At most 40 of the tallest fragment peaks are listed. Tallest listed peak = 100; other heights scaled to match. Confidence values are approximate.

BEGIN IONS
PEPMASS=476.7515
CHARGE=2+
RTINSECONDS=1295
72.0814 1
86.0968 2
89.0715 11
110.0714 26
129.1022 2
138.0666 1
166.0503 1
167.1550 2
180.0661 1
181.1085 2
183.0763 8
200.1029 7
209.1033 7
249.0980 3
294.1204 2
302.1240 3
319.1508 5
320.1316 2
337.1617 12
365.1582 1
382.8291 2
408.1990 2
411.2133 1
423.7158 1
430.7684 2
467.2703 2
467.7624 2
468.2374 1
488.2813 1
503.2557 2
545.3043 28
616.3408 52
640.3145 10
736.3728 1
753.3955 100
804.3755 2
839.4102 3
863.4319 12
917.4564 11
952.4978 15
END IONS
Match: AQHAGAREL [95%]
PTMs: none; Molecular formula: C39H65N15O13; Error: -0.2 ppm; From protein: Plasmanylethanolamine desaturase 1 (PEDS1, A5PLL7); Location: 26-34; Organism: Homo sapiens; Neutral mass: 951.488 Da
Ions assigned:
- y4, 488.2813
- y5, 545.3043
- y6, 616.3408
- y7, 753.3955
- b2, 200.1029
- b3, 337.1617
- b4, 408.1990
- y7-NH3, 736.3728
- b2-NH3, 183.0763
- b3-H2O, 319.1508
- b3-NH3, 320.1316
- b8-NH3, 804.3755
- precursor-NH3²⁺, 468.2374
- precursor, 952.4978
- HA-CO internal, 181.1085
- HA internal, 209.1033
- Imm-L/I, 86.0968
- Imm-H, 110.0714

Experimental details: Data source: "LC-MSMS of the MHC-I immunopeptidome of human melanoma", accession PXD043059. Sample species: Homo sapiens. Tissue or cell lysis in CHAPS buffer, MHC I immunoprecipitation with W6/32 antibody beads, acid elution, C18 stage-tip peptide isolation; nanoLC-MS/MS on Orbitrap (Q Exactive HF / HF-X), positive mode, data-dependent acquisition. Experimental condition: extract: MHC class I immunoprecipitated peptides. There was no protease digestion in this experiment.